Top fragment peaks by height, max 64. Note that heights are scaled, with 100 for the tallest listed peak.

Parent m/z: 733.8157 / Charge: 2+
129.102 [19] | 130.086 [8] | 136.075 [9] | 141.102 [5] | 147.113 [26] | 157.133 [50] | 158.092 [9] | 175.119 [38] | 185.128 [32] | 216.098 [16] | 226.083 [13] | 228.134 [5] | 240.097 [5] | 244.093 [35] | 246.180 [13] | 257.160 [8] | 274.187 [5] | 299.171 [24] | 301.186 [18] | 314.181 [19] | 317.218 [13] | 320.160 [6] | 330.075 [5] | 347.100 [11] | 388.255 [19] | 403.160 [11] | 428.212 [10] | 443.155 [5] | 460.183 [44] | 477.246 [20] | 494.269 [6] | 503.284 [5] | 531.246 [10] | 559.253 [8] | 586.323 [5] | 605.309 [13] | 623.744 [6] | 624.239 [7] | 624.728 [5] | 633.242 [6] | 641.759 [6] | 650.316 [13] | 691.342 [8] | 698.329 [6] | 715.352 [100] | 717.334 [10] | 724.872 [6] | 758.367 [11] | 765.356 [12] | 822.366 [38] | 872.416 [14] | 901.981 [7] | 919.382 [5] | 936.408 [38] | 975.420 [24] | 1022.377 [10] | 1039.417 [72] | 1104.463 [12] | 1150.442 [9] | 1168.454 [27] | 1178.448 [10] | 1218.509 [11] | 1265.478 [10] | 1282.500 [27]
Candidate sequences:
#1 ALNECNGDM(ox)DAAVK, 99%
Monoisotopic mass: 1465.6177 Da; Intensity explained: 62%; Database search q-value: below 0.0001; From protein: Elongation factor Ts (tsf, B2UPX5); Residues: 26-39; Taxon: Akkermansia muciniphila
Peak assignments: 129.102 is y1-H2O; 130.086 is y1-NH3; 147.113 is y1; 157.133 is a2; 185.128 is b2; 216.098 is internal NE-CO; 226.083 is internal NE-H2O; 228.134 is internal LN; 244.093 is internal NE; 246.180 is y2; 299.171 is b3; 317.218 is y3; 347.100 is internal NEC; 388.255 is y4; 428.212 is b4; 460.183 is internal LNEC; 503.284 is y5; 586.323 is y6-CH4SO; 633.242 is y12-NH3 2+; 641.759 is y12 2+; 650.316 is y6; 758.367 is y8-CH4SO; 822.366 is y8; 919.382 is y9-NH3; 936.408 is y9; 975.420 is y10-CH4SO; 1039.417 is y10; 1104.463 is y11-CH4SO; 1150.442 is y11-H2O; 1168.454 is y11; 1218.509 is y12-CH4SO; 1265.478 is y12-NH3; 1282.500 is y12

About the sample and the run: Taxon: Akkermansia muciniphila ATCC BAA-835. Experimental condition: strain: MucT (ATCC BAA-835); material: cells; medium: basal medium; treatment: vehicle control; time: 12 h. Digestion enzyme: trypsin. Acquired on Orbitrap Exploris 480 with HCD.